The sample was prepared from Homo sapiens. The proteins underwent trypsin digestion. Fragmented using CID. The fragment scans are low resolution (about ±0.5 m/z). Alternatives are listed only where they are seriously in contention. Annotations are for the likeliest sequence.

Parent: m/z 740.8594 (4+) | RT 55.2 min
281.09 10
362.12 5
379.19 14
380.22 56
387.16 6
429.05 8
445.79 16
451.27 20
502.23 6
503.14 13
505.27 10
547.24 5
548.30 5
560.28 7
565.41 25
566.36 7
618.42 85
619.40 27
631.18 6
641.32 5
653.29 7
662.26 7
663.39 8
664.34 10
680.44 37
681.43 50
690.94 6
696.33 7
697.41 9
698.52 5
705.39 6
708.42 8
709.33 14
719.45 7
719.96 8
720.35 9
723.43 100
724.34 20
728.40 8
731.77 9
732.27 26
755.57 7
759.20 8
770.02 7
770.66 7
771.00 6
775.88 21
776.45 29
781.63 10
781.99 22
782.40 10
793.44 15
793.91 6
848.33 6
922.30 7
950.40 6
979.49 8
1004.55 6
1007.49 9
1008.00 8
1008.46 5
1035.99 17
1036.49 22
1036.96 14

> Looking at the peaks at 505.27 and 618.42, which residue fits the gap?
The step is 113.15; leucine or isoleucine (L/I) has residue mass 113.08 and matches it.

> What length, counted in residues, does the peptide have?
20 residues long.

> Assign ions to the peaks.
mz,ion
451.27,y1
565.41,y2
680.44,y3
793.44,y4
445.79,y5²⁺
664.34,y9²⁺
728.40,y10²⁺
781.99,y17³⁺
505.27,b2
618.42,b3
1004.55,b6
950.40,b13²⁺
1007.49,b14²⁺
1035.99,b15²⁺
548.30,y2-NH3
663.39,y3-NH3
776.45,y4-NH3
697.41,b4-H2O
566.36,y2 iso1
619.40,b3 iso1
698.52,b4-H2O iso1

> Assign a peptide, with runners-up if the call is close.
- [TMTpro]-AEIPC[Carbamidomethyl]EDEQEQEHNGPLDNK[TMTpro] 99%